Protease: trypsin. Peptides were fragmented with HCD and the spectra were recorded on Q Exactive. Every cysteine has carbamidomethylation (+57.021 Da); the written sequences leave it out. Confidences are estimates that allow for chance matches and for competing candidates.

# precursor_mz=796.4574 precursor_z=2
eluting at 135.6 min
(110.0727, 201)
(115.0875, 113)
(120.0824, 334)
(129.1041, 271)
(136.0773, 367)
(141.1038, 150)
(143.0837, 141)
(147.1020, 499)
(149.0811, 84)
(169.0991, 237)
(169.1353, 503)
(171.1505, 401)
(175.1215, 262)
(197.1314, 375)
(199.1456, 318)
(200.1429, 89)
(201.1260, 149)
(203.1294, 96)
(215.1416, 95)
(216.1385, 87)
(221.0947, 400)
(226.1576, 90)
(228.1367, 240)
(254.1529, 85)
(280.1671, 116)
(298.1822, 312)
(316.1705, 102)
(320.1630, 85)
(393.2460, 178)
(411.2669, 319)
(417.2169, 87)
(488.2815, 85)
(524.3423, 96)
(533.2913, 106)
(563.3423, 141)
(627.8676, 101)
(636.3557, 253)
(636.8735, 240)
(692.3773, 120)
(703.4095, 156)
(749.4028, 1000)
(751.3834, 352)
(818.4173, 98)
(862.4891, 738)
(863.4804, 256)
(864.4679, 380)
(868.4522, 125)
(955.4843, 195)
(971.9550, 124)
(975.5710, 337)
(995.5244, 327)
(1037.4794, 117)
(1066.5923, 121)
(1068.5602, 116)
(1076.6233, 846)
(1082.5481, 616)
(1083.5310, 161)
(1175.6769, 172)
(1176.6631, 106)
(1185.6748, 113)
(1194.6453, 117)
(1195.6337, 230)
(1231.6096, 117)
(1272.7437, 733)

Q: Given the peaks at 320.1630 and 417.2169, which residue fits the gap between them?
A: The separation is 97.0539, consistent with proline (P) at residue mass 97.0528.

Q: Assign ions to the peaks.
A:
- 120.0824: F immonium
- 136.0773: Y immonium
- 175.1215: y1
- 221.0947: b2
- 254.1529: int GVP
- 320.1630: b3
- 411.2669: int PVTL
- 417.2169: b4
- 488.2815: y9++
- 563.3423: y5
- 627.8676: y12-H2O++
- 636.8735: y12++
- 692.3773: y6
- 749.4028: y7
- 862.4891: y8
- 975.5710: y9
- 1076.6233: y10
- 1175.6769: y11
- 1272.7437: y12

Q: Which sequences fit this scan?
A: YGVPVTLIGEAVFAR (99%)

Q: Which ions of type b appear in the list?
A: b2, b3 and b4.

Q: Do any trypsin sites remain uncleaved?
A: Missed cleavages: none.

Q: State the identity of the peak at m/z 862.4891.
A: For m/z 862.4891, the assignment is y8: the last 8 residues (IGEAVFAR), charge 1+.